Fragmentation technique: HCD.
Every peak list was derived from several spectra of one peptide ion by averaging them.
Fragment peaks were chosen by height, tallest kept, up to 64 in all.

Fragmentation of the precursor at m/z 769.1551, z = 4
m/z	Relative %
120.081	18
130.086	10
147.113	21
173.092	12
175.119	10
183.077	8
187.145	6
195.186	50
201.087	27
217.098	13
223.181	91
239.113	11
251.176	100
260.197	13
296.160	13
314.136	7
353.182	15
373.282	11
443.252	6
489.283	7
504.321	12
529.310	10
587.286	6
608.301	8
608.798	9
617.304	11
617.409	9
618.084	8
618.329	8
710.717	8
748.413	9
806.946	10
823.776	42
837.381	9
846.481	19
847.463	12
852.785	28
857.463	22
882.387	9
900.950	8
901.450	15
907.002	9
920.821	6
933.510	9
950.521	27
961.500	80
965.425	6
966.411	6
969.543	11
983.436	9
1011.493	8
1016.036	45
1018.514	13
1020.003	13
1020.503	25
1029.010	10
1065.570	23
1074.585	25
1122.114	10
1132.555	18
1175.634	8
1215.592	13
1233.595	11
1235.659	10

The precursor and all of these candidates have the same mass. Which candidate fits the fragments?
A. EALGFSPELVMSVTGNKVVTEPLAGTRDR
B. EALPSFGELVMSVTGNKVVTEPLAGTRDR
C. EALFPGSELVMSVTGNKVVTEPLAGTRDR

Choose A, EALGFSPELVMSVTGNKVVTEPLAGTRDR. Count of matched b and y ions: 16 for A, 14 for B and 14 for C.

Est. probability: 0.99
Assignments:
- y(1), 175.119
- y(8)++, 443.252
- y(15)++, 806.946
- y(16)++, 857.463
- y(17)++, 907.002
- y(18)++, 950.521
- y(19)++, 1016.036
- y(20)++, 1065.570
- y(20)+++, 710.717
- y(21)++, 1122.114
- y(21)+++, 748.413
- y(23)+++, 823.776
- y(24)+++, 852.785
- y(26)+++, 920.821
- b(2), 201.087
- b(24)++, 1235.659
- b(2)-H2O, 183.077
- b(3)-H2O, 296.160
- b(4)-H2O, 353.182
- b(6)-H2O, 587.286
- a(2), 173.092
- SPE internal, 314.136
- F immonium, 120.081